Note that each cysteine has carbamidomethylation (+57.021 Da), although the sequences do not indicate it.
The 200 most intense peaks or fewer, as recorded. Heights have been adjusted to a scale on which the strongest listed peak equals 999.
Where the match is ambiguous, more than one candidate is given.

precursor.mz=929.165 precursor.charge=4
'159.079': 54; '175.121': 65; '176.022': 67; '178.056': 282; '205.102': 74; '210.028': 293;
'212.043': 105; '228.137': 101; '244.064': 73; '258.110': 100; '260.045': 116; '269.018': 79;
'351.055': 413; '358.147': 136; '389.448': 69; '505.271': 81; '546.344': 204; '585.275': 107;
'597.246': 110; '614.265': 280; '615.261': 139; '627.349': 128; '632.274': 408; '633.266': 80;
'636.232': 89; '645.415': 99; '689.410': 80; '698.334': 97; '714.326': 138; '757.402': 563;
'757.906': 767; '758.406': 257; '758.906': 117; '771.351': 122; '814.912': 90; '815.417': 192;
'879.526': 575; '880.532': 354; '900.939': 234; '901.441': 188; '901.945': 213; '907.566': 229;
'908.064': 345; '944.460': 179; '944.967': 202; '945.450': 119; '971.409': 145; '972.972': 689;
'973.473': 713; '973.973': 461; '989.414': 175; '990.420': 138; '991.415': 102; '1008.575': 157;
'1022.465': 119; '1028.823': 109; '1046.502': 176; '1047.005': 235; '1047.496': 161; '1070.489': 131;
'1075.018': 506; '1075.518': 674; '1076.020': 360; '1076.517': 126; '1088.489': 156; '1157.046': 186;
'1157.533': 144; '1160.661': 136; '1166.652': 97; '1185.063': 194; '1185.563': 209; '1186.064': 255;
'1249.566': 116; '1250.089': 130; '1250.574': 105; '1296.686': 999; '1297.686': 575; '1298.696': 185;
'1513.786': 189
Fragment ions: y_1 +R (175.12) | y_5 (546.34) | y_6 +V (645.42) | y_8 +PH (879.53) | y_9 +E (1008.58) | y_11 +SA (1166.65) | y_12²⁺ +S (627.35) | y_14 +PY (1513.79) | y_14²⁺ (757.40) | y_14³⁺ (505.27) | y_15²⁺ +D (814.91) | y_17²⁺ +GD (900.94) | y_18²⁺ +S (944.46) | y_19²⁺ +G (972.97) | y_20²⁺ +F (1046.50) | y_21²⁺ +G (1075.02) | y_23²⁺ +GY (1185.06) | b_7 (632.27) | b_10 +PME (989.41) | b_11 +V (1088.49) | b_7-H2O (614.27) | b_10-H2O (971.41) | SA internal (159.08) | GF internal (205.10) | VQ internal (228.14) | PME internal (358.15) | PMEVQ internal (585.28) | PMEVQE internal (714.33) | y_14²⁺ M+1 (757.91) | y_14²⁺ M+2 (758.41) | y_14²⁺ M+3 (758.91) | y_8 M+1 (880.53) | y_17²⁺ M+1 (901.44) | y_17²⁺ M+2 (901.95) | y_18²⁺ M+1 (944.97) | y_19²⁺ M+1 (973.47) | y_19²⁺ M+2 (973.97) | b_10 M+1 (990.42) | b_10 M+2 (991.42) | y_20²⁺ M+1 (1047.01) | y_21²⁺ M+1 (1075.52) | y_21²⁺ M+2 (1076.02) | y_21²⁺ M+3 (1076.52) | y_23²⁺ M+1 (1185.56) | y_23²⁺ M+2 (1186.06)
Potential peptides:
  QGSGSSQPMEVQEGYGFGSGDDPYSSAEPHVSGVKR 99%
Mods: none | Formula: C156H233N45O59S | Monoisotopic mass: 3712.6336 Da | Share of listed intensity explained: 64% | Backbone bonds with an ion: 18 of 35 | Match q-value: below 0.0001 | Protein's organism: Homo sapiens | Precursor neutral mass: 3712.631 Da | Residues the ladder does not order: Q1-Q7, P8-E10, Q12-E13, G14-Y15, G20-D21, P23-Y24, S26-A27, P29-H30, S32-K35

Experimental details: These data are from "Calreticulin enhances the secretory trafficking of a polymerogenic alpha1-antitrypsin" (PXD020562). Sample: Homo sapiens. Recorded for this sample: strain: Huh7.5; material: hepatoma cells; treatment: transfected with eYFP-ATZ; extract: GFP-Trap pull-down of eYFP-ATZ. Cleaved with trypsin. Ion dissociation was performed by HCD.